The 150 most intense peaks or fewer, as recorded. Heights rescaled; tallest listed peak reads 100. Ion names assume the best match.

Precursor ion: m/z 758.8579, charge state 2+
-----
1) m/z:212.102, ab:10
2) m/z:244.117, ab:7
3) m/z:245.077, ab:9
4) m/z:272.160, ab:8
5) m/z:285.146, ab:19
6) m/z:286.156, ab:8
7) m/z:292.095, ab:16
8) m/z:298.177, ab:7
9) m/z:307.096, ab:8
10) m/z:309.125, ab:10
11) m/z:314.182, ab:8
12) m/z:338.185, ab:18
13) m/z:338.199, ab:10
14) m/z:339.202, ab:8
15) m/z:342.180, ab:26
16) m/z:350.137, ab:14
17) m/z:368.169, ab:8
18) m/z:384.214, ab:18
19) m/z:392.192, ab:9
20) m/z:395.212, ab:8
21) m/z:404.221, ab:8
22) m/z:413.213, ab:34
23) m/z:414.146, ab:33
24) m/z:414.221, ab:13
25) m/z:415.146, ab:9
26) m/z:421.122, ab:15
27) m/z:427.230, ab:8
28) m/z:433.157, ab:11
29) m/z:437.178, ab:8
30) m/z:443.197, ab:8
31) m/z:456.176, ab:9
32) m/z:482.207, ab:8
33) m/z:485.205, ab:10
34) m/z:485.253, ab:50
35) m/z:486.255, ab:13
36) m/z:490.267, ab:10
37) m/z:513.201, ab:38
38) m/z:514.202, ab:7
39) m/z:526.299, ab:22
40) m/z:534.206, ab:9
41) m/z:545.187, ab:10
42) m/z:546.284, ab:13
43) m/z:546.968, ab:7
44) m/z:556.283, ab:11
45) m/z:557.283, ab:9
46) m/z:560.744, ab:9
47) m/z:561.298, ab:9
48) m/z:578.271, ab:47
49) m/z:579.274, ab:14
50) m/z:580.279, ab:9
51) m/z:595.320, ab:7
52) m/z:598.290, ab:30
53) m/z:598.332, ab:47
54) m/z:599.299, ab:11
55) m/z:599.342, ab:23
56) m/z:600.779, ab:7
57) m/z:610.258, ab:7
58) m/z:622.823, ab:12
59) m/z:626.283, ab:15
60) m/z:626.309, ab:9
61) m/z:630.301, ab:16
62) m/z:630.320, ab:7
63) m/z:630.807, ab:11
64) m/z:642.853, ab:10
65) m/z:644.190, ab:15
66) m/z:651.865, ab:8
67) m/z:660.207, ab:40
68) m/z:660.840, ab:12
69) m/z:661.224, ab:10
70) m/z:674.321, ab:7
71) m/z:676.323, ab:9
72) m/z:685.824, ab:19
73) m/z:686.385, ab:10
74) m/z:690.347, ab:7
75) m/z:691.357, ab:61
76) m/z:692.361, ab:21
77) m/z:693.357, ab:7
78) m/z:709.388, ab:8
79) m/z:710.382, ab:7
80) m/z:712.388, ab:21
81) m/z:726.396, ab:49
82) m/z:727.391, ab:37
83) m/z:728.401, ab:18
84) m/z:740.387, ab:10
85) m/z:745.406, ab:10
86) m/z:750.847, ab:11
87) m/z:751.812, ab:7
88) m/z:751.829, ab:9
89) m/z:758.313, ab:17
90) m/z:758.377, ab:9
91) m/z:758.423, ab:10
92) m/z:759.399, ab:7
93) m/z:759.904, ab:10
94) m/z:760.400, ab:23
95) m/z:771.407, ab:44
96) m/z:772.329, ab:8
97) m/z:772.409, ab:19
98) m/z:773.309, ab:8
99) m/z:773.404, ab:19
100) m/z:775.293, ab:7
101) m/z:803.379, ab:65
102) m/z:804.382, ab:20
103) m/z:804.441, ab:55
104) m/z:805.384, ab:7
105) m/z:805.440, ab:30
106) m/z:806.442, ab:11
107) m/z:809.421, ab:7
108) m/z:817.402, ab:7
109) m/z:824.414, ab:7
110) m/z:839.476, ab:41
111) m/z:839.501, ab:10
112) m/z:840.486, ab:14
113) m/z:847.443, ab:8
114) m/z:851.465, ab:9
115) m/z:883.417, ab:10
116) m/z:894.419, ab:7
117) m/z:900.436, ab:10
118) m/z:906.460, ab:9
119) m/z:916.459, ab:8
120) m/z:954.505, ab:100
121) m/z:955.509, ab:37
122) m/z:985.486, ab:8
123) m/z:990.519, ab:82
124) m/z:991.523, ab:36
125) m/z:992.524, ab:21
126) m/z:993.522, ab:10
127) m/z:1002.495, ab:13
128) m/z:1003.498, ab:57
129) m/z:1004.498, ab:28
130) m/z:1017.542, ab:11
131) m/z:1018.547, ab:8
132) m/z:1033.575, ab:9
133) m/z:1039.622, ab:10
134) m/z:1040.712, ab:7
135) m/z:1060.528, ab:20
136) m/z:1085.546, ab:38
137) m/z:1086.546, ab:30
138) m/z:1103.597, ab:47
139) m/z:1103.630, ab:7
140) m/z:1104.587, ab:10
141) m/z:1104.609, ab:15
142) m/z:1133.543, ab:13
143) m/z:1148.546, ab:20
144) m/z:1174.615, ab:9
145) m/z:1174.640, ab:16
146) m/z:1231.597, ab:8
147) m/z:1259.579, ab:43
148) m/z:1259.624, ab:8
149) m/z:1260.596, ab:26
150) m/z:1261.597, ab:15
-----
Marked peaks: y2 at 338.185, y3 at 485.253, y4 at 598.332, y5 at 726.396, y6 at 839.476, y7 at 954.505, y8 at 1085.546, y9 at 1259.579, y9^2 at 630.301, y10-NH3^2 at 685.824, b3-H2O at 414.146, b4-H2O at 545.187, b5-H2O at 660.207, internal C(pam)MD at 421.122, internal C(pam)MDL at 534.206, b3-H2O M+1 at 415.146, y3 M+1 at 486.255, y9^2 M+1 at 630.807, y6 M+1 at 840.486, y7 M+1 at 955.509, y8 M+1 at 1086.546
Sequence: EQC(pam)MDLQLFYR
Probability correct: 99%
Modified residues: propionamide on C3
Formula: C66H101N17O20S2
Precursor mass error: +10.7 ppm
Species: Homo sapiens
Termini: one end was not made by the enzyme
Residues whose order the peaks leave open: E1-Q2, Y10-R11

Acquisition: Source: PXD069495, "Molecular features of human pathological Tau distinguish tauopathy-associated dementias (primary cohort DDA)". Source species: Homo sapiens. Cortex homogenised, sarkosyl-insoluble fraction isolated by ultracentrifugation, FASP trypsin digestion with acrylamide alkylation, C18 desalting; nanoElute C18 90 min gradient on timsTOF Pro in DDA-PASEF mode. The sample: material: cerebral cortex; clinical group: Alzheimer disease; extract: sarkosyl-insoluble fraction. Enzyme used for proteolysis: trypsin. The instrument was timsTOF Pro.